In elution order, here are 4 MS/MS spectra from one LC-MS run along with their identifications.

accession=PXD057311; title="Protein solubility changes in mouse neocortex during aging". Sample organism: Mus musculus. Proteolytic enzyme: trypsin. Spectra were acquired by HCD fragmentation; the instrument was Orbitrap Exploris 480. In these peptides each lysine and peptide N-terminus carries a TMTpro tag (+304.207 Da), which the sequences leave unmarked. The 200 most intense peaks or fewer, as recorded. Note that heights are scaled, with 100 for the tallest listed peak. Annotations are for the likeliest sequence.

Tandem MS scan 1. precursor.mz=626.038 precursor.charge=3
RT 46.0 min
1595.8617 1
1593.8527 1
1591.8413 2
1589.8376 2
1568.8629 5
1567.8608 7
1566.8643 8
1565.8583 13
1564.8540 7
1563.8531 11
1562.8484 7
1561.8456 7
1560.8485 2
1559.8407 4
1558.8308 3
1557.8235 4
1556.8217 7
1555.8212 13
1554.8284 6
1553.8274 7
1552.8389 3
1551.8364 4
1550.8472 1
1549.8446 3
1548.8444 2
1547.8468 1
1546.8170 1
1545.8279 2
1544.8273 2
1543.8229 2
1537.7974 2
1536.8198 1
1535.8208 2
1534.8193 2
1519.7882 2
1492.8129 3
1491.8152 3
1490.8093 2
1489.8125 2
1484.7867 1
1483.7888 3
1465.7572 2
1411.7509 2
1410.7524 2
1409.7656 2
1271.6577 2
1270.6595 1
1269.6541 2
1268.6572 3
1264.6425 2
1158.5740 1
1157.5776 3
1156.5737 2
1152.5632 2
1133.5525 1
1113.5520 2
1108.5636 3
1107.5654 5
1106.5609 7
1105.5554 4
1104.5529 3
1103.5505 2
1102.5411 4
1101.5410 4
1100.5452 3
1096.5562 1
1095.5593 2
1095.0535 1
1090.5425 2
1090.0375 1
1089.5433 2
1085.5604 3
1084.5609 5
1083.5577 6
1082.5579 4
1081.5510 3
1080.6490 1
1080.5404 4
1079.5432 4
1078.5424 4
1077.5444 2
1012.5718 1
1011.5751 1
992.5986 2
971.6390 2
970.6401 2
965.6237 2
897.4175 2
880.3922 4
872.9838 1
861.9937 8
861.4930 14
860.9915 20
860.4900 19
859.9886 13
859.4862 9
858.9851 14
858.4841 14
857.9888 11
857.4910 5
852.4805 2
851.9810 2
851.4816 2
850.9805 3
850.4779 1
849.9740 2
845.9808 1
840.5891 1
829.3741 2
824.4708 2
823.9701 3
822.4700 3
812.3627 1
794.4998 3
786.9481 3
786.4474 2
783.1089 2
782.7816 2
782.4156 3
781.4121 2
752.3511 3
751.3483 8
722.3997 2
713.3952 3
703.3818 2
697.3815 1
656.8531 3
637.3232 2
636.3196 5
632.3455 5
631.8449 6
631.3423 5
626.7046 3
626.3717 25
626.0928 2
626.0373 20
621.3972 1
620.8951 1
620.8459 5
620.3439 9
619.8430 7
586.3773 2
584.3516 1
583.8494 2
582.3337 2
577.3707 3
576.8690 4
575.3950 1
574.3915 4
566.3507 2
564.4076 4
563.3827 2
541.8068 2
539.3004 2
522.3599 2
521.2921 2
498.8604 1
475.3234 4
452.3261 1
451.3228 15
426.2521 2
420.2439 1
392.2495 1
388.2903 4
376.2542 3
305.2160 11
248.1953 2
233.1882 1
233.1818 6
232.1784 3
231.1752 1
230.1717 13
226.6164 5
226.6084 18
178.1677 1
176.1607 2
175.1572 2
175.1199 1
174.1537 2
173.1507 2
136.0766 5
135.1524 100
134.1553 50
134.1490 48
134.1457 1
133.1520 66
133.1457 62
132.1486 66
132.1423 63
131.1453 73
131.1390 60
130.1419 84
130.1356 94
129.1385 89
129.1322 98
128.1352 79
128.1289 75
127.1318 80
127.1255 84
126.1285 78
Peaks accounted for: 451.32 [y1]; 564.41 [y2]; 498.86 [y3²⁺]; 563.38 [y4²⁺]; 620.90 [y5²⁺]; 392.25 [b1]; 521.29 [b2]; 636.32 [b3]; 751.35 [b4]; 880.39 [b5]; 656.85 [b6²⁺]; 713.40 [b7²⁺]; 626.04 [parent³⁺]; 305.22 [intact tag]; 126.13 [reporter]; 127.13 [reporter]; 127.13 [reporter]; 128.13 [reporter]; 128.14 [reporter]; 129.13 [reporter]; 129.14 [reporter]; 130.14 [reporter]; 130.14 [reporter]; 131.14 [reporter]; 131.15 [reporter]; 132.14 [reporter]; 132.15 [reporter]; 133.15 [reporter]; 133.15 [reporter]; 134.15 [reporter]; 134.15 [reporter]; 134.16 [reporter]; 135.15 [reporter]; 452.33 [y1 M+1]; 621.40 [y5²⁺ M+1]; 626.37 [parent³⁺ M+1]; 626.70 [parent³⁺ M+2]; 637.32 [b3 M+1]; 752.35 [b4 M+1]
Assignment: SEDDEKLK
ID confidence: strong, 90%
Modifications: only the fixed ones
Elemental formula: C63[13C]21H141N13[15N]6O27
Share of listed intensity explained: 71%
Protein match: SAP domain-containing ribonucleoprotein (Sarnp, Q9D1J3)
Neutral mass: 1875.092 Da
Residues whose order the peaks leave open: none

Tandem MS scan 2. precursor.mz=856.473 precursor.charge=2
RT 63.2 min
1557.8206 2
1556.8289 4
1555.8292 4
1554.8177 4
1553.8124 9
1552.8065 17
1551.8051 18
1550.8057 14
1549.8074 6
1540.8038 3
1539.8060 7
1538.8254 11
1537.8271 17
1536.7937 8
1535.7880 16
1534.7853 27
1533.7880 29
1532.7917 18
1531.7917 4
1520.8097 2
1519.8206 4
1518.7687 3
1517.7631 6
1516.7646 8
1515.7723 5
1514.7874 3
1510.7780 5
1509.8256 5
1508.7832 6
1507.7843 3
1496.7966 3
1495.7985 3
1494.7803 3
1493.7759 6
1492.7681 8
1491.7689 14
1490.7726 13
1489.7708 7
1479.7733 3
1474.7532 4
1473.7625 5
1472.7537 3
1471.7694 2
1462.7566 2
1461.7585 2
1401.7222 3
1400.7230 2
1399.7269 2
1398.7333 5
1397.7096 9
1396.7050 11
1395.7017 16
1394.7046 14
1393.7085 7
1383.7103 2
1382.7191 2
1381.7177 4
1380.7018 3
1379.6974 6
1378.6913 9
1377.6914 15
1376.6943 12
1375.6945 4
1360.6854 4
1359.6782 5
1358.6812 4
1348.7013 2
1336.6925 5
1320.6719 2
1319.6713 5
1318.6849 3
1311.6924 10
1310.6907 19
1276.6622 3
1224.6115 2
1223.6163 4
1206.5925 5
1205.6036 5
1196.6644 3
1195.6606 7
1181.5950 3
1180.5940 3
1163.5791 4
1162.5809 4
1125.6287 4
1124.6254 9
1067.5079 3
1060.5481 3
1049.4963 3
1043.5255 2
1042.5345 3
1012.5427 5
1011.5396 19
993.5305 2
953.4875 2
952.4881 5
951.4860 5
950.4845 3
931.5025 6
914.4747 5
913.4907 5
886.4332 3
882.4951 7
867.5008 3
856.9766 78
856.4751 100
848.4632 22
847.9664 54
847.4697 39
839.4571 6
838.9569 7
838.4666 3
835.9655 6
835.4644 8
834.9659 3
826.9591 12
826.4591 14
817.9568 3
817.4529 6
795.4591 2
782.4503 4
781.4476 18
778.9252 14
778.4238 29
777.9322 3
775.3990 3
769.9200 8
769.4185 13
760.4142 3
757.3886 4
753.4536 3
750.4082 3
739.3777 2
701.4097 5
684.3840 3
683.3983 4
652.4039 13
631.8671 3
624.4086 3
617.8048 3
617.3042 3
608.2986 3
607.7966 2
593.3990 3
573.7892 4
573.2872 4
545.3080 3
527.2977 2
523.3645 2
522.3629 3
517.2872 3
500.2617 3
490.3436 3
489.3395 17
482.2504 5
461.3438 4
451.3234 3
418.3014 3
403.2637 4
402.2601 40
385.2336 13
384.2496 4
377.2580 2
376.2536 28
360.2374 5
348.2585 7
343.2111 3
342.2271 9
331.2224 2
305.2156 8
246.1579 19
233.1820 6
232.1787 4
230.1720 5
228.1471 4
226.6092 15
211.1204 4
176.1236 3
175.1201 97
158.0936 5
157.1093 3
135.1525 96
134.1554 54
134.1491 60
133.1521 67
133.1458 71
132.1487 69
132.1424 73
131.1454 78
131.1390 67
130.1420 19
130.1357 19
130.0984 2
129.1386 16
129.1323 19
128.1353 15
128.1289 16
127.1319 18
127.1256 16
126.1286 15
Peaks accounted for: 175.12 [y1]; 331.22 [y2]; 402.26 [y3]; 517.29 [y4]; 701.41 [y6]; 931.50 [y8]; 1060.55 [y9]; 1223.62 [y10]; 1336.69 [y11]; 376.25 [b1]; 489.34 [b2]; 652.40 [b3]; 781.45 [b4]; 882.50 [b5]; 1011.54 [b6]; 1124.63 [b7]; 1195.66 [b8]; 1310.69 [b9]; 1381.72 [b10]; 1537.83 [b11]; 769.42 [b11²⁺]; 157.11 [y1-H2O]; 158.09 [y1-NH3]; 384.25 [y3-H2O]; 385.23 [y3-NH3]; 500.26 [y4-NH3]; 683.40 [y6-H2O]; 684.38 [y6-NH3]; 913.49 [y8-H2O]; 914.47 [y8-NH3]; 1042.53 [y9-H2O]; 1205.60 [y10-H2O]; 1318.68 [y11-H2O]; 1319.67 [y11-NH3]; 993.53 [b6-H2O]; 1519.82 [b11-H2O]; 760.41 [b11-H2O²⁺]; 348.26 [a1]; 461.34 [a2]; 624.41 [a3]; 753.45 [a4]; 1509.83 [a11]; 847.47 [parent-H2O²⁺]; 847.97 [parent-NH3²⁺]; 856.48 [parent²⁺]; 228.15 [AR internal]; 305.22 [intact tag]; 126.13 [reporter]; 127.13 [reporter]; 127.13 [reporter]; 128.13 [reporter]; 128.14 [reporter]; 129.13 [reporter]; 129.14 [reporter]; 130.14 [reporter]; 130.14 [reporter]; 131.14 [reporter]; 131.15 [reporter]; 132.14 [reporter]; 132.15 [reporter]; 133.15 [reporter]; 133.15 [reporter]; 134.15 [reporter]; 134.16 [reporter]; 135.15 [reporter]; 176.12 [y1 M+1]; 377.26 [b1 M+1]; 403.26 [y3 M+1]; 490.34 [b2 M+1]; 769.92 [b11²⁺ M+1]; 782.45 [b4 M+1]; 848.46 [parent-NH3²⁺ M+1]; 856.98 [parent²⁺ M+1]; 1012.54 [b6 M+1]; 1125.63 [b7 M+1]; 1196.66 [b8 M+1]; 1224.61 [y10 M+1]; 1311.69 [b9 M+1]; 1320.67 [y11-NH3 M+1]; 1382.72 [b10 M+1]; 1538.83 [b11 M+1]
Assignment: ALYETELADARR
ID confidence: very strong, 99%
Modifications: only the fixed ones
Elemental formula: C68[13C]7H123N19[15N]2O24
Share of listed intensity explained: 68%
Protein match: Lamin-B1 (Lmnb1, P14733)
Neutral mass: 1710.931 Da
Residues whose order the peaks leave open: none

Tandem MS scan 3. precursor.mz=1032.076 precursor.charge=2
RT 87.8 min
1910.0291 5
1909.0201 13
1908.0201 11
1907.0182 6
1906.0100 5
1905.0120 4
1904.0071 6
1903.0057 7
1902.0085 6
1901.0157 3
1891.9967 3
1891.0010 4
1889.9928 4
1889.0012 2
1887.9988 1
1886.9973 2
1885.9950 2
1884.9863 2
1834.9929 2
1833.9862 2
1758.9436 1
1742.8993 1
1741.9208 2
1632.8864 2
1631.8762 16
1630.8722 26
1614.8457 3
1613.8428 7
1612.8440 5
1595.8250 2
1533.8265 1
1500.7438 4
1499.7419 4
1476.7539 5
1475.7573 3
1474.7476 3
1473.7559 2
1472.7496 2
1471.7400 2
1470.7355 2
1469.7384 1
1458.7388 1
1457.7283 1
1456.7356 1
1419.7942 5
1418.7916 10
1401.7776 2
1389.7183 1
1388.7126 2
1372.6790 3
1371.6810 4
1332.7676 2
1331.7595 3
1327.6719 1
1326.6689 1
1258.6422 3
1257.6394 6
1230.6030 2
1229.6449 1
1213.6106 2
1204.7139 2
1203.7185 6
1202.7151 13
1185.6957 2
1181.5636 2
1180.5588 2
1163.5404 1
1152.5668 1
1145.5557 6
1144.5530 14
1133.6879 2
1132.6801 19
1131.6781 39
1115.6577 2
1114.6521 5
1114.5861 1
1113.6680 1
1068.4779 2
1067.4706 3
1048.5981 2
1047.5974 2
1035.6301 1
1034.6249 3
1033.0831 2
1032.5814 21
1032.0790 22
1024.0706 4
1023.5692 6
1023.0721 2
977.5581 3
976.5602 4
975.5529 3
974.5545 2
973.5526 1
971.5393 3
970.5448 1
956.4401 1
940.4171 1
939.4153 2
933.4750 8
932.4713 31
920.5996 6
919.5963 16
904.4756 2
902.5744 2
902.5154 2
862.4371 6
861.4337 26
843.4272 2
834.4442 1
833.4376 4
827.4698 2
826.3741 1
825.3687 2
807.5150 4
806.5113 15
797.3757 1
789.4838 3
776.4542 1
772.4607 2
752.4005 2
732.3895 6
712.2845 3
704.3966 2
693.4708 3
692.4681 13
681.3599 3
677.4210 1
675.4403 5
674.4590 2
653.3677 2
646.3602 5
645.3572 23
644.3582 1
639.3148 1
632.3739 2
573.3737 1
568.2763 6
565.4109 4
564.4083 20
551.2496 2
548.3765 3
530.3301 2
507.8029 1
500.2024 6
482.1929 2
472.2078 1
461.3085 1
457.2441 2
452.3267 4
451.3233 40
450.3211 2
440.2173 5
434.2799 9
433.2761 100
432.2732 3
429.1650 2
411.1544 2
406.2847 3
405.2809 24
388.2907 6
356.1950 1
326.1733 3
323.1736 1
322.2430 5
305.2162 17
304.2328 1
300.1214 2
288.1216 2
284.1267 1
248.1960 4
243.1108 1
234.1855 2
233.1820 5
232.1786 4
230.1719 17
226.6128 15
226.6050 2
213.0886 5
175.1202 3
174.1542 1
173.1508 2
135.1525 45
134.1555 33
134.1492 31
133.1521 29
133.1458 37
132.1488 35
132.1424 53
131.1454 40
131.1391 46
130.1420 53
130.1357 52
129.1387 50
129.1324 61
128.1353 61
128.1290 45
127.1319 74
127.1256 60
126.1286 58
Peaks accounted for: 451.32 [y1]; 564.41 [y2]; 692.47 [y3]; 806.51 [y4]; 919.60 [y5]; 1034.62 [y6]; 1131.68 [y7]; 1202.72 [y8]; 1331.76 [y9]; 1418.79 [y10]; 1533.83 [y11]; 1630.87 [y12]; 433.28 [b1]; 530.33 [b2]; 645.36 [b3]; 732.39 [b4]; 861.43 [b5]; 932.47 [b6]; 1144.55 [b8]; 1257.64 [b9]; 1371.68 [b10]; 1499.74 [b11]; 674.46 [y3-H2O]; 675.44 [y3-NH3]; 789.48 [y4-NH3]; 902.57 [y5-NH3]; 1113.67 [y7-H2O]; 1114.65 [y7-NH3]; 1185.70 [y8-NH3]; 1401.78 [y10-NH3]; 1613.84 [y12-NH3]; 843.43 [b5-H2O]; 405.28 [a1]; 704.40 [a4]; 833.44 [a5]; 904.48 [a6]; 1229.64 [a9]; 1471.74 [a11]; 1023.07 [parent-H2O²⁺]; 1023.57 [parent-NH3²⁺]; 1032.08 [parent²⁺]; 213.09 [PD internal]; 243.11 [NQ internal]; 284.13 [APD internal]; 288.12 [SEA internal]; 300.12 [PDS internal]; 326.17 [PDL internal]; 356.20 [LNQ internal]; 429.17 [PDSE internal]; 440.22 [PDLN internal]; 500.20 [PDSEA internal]; 568.28 [PDLNQ internal]; 681.36 [PDLNQL internal]; 305.22 [intact tag]; 126.13 [reporter]; 127.13 [reporter]; 127.13 [reporter]; 128.13 [reporter]; 128.14 [reporter]; 129.13 [reporter]; 129.14 [reporter]; 130.14 [reporter]; 130.14 [reporter]; 131.14 [reporter]; 131.15 [reporter]; 132.14 [reporter]; 132.15 [reporter]; 133.15 [reporter]; 133.15 [reporter]; 134.15 [reporter]; 134.16 [reporter]; 135.15 [reporter]; 406.28 [a1 M+1]; 434.28 [b1 M+1]; 452.33 [y1 M+1]; 565.41 [y2 M+1]; 646.36 [b3 M+1]; 693.47 [y3 M+1]; 807.52 [y4 M+1]; 834.44 [a5 M+1]; 862.44 [b5 M+1]; 920.60 [y5 M+1]; 933.48 [b6 M+1]; 1024.07 [parent-NH3²⁺ M+1]; 1032.58 [parent²⁺ M+1]; 1033.08 [parent²⁺ M+2]; 1035.63 [y6 M+1]; 1115.66 [y7-NH3 M+1]; 1132.68 [y7 M+1]; 1133.69 [y7 M+2]; 1145.56 [b8 M+1]; 1203.72 [y8 M+1]; 1204.71 [y8 M+2]; 1258.64 [b9 M+1]; 1332.77 [y9 M+1]; 1372.68 [b10 M+1]; 1419.79 [y10 M+1]; 1472.75 [a11 M+1]; 1473.76 [a11 M+2]; 1500.74 [b11 M+1]; 1614.85 [y12-NH3 M+1]; 1631.88 [y12 M+1]; 1632.89 [y12 M+2]
Assignment: QPDSEAPDLNQLK
ID confidence: very strong, 99%
Modifications: only the fixed ones
Elemental formula: C77[13C]14H149N19[15N]4O30
Share of listed intensity explained: 85%
Protein match: RIKEN cDNA 2900026A02 gene (2900026A02Rik, A0A1D5RLN6)
Neutral mass: 2062.137 Da
Residues whose order the peaks leave open: none

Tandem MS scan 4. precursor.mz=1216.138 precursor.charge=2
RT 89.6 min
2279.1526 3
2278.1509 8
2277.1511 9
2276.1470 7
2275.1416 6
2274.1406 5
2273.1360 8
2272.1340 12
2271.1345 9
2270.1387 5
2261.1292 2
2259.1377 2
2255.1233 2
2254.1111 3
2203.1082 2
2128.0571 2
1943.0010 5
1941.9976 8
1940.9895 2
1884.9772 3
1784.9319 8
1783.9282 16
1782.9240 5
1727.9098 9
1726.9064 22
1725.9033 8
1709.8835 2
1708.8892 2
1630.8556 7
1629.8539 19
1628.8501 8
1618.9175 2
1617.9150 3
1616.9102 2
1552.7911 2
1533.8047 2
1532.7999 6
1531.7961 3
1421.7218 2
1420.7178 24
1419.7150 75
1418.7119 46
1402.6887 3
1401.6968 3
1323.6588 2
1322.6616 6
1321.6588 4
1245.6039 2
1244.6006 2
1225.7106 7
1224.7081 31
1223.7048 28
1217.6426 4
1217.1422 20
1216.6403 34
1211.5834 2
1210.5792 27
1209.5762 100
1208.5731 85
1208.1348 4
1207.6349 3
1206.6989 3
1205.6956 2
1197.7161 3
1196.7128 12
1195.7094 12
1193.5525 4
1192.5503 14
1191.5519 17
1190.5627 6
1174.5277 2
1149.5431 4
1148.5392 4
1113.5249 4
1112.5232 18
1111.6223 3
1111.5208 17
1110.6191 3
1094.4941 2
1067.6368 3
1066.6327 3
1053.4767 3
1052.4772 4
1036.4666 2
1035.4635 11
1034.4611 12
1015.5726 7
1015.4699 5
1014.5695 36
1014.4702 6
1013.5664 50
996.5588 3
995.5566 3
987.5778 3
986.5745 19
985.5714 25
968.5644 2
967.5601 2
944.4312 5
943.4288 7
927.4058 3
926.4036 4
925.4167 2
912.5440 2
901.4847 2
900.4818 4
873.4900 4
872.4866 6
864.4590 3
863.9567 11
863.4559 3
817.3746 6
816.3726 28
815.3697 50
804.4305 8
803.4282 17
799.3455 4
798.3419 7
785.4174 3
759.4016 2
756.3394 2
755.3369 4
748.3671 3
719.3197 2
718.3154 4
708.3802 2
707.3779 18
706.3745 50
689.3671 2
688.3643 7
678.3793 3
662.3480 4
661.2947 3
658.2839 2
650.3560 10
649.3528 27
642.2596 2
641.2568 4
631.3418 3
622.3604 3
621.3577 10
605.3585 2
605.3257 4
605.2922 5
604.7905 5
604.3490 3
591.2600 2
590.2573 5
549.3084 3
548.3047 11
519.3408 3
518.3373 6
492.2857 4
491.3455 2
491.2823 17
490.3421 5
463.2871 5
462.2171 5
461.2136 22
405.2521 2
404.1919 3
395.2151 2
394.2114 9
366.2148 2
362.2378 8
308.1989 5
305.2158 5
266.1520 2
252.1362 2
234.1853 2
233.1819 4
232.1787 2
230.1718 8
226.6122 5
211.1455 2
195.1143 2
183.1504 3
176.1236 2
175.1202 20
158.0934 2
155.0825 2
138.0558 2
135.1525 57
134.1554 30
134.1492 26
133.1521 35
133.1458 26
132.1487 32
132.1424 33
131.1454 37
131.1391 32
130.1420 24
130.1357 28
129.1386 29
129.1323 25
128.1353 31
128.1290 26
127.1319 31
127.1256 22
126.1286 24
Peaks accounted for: 175.12 [y1]; 404.19 [y4]; 461.21 [y5]; 590.26 [y6]; 661.29 [y7]; 718.32 [y8]; 815.37 [y9]; 943.43 [y10]; 1014.47 [y11]; 1111.52 [y12]; 1208.57 [y13]; 604.79 [y13²⁺]; 1321.66 [y14]; 1418.71 [y15]; 1531.80 [y16]; 1628.85 [y17]; 1725.90 [y18]; 863.46 [y18²⁺]; 1782.92 [y19]; 1940.99 [y21]; 362.24 [b1]; 491.28 [b2]; 548.30 [b3]; 649.35 [b4]; 706.37 [b5]; 803.43 [b6]; 900.48 [b7]; 1013.57 [b8]; 1110.62 [b9]; 1223.70 [b10]; 1616.91 [b14]; 158.09 [y1-NH3]; 798.34 [y9-NH3]; 925.42 [y10-H2O]; 926.40 [y10-NH3]; 1094.49 [y12-NH3]; 1190.56 [y13-H2O]; 1191.55 [y13-NH3]; 1401.70 [y15-NH3]; 1708.89 [y18-NH3]; 631.34 [b4-H2O]; 688.36 [b5-H2O]; 785.42 [b6-H2O]; 995.56 [b8-H2O]; 1205.70 [b10-H2O]; 463.29 [a2]; 621.36 [a4]; 678.38 [a5]; 872.49 [a7]; 985.57 [a8]; 1195.71 [a10]; 1207.63 [parent-NH3²⁺]; 155.08 [GP internal]; 183.15 [PL-CO internal]; 195.11 [PP internal]; 211.15 [PL internal]; 252.14 [GPP internal]; 266.15 [PPA internal]; 308.20 [PPL internal]; 394.21 [PPAQ internal]; 405.25 [PPLP internal]; 518.34 [PPLPL internal]; 604.35 [PLPPAQ internal]; 305.22 [intact tag]; 126.13 [reporter]; 127.13 [reporter]; 127.13 [reporter]; 128.13 [reporter]; 128.14 [reporter]; 129.13 [reporter]; 129.14 [reporter]; 130.14 [reporter]; 130.14 [reporter]; 131.14 [reporter]; 131.15 [reporter]; 132.14 [reporter]; 132.15 [reporter]; 133.15 [reporter]; 133.15 [reporter]; 134.15 [reporter]; 134.16 [reporter]; 135.15 [reporter]; 176.12 [y1 M+1]; 395.22 [PPAQ internal M+1]; 462.22 [y5 M+1]; 492.29 [b2 M+1]; 519.34 [PPLPL internal M+1]; 549.31 [b3 M+1]; 591.26 [y6 M+1]; 605.29 [y13²⁺ M+1]; 622.36 [a4 M+1]; 650.36 [b4 M+1]; 689.37 [b5-H2O M+1]; 707.38 [b5 M+1]; 708.38 [b5 M+2]; 719.32 [y8 M+1]; 799.35 [y9-NH3 M+1]; 804.43 [b6 M+1]; 816.37 [y9 M+1]; 817.37 [y9 M+2]; 873.49 [a7 M+1]; 901.48 [b7 M+1]; 927.41 [y10-NH3 M+1]; 944.43 [y10 M+1]; 986.57 [a8 M+1]; 987.58 [a8 M+2]; 996.56 [b8-H2O M+1]; 1014.57 [b8 M+1]; 1015.47 [y11 M+1]; 1015.57 [b8 M+2]; 1111.62 [b9 M+1]; 1112.52 [y12 M+1]; 1113.52 [y12 M+2]; 1192.55 [y13-NH3 M+1]; 1193.55 [y13-NH3 M+2]; 1196.71 [a10 M+1]; 1197.72 [a10 M+2]; 1206.70 [b10-H2O M+1]; 1208.13 [parent-NH3²⁺ M+1]; 1209.58 [y13 M+1]; 1210.58 [y13 M+2]; 1211.58 [y13 M+3]; 1224.71 [b10 M+1]; 1225.71 [b10 M+2]; 1322.66 [y14 M+1]; 1323.66 [y14 M+2]; 1402.69 [y15-NH3 M+1]; 1419.72 [y15 M+1]; 1420.72 [y15 M+2]; 1421.72 [y15 M+3]; 1532.80 [y16 M+1]; 1533.80 [y16 M+2]; 1709.88 [y18-NH3 M+1]
Assignment: GEGTGPPLPLPPAQPGAEGGGDR
ID confidence: very strong, 99%
Modifications: only the fixed ones
Elemental formula: C99[13C]7H168N28[15N]2O35
Share of listed intensity explained: 83%
Protein match: ATPase family AAA domain-containing protein 3A (Atad3a, Q925I1)
Neutral mass: 2430.261 Da
Residues whose order the peaks leave open: G20-D22